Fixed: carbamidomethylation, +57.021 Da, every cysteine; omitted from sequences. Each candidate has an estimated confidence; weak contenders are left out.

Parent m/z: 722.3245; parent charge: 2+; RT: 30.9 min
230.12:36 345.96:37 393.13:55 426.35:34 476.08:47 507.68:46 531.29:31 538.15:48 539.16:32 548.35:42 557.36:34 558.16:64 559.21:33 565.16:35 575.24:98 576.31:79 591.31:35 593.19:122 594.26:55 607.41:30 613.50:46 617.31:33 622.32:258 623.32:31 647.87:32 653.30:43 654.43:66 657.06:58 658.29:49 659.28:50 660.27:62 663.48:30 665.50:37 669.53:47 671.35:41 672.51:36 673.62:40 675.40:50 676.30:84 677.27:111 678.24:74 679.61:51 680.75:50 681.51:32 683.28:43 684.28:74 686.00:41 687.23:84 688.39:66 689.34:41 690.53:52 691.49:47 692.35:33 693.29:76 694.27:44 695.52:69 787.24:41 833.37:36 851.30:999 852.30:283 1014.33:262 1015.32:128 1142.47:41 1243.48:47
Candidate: TVTQYPTDEM(+15.99)SR
Confidence in the match: confident, 99%
Chemical formula: C59H94N16O24S; Theoretical neutral mass: 1442.6348 Da; Precursor mass error: -0.2 ppm; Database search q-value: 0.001; From protein: Retrotransposon hot spot (RHS) protein (TCDM_11175, V5B117); Position in protein: 494-505; Precursor neutral mass: 1442.634 Da; Order taken from the database: T1-V2, P6-T7, E9-R12
Marked peaks:
- 538.15: y4
- 653.30: y5
- 851.30: y7
- 1014.33: y8
- 1142.47: y9
- 1243.48: y10
- 622.32: y10++
- 593.19: b5
- 833.37: y7-H2O
- 575.24: b5-H2O
- 565.16: a5
- 594.26: b5 isotope
- 852.30: y7 isotope
- 1015.32: y8 isotope

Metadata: The analysed material came from Trypanosoma cruzi Dm28c. Recorded for this sample: strain: Dm28c; genotype: wild type. For digestion, trypsin was used. Run on LTQ Orbitrap XL ETD. Fragment tolerance: 0.5 m/z.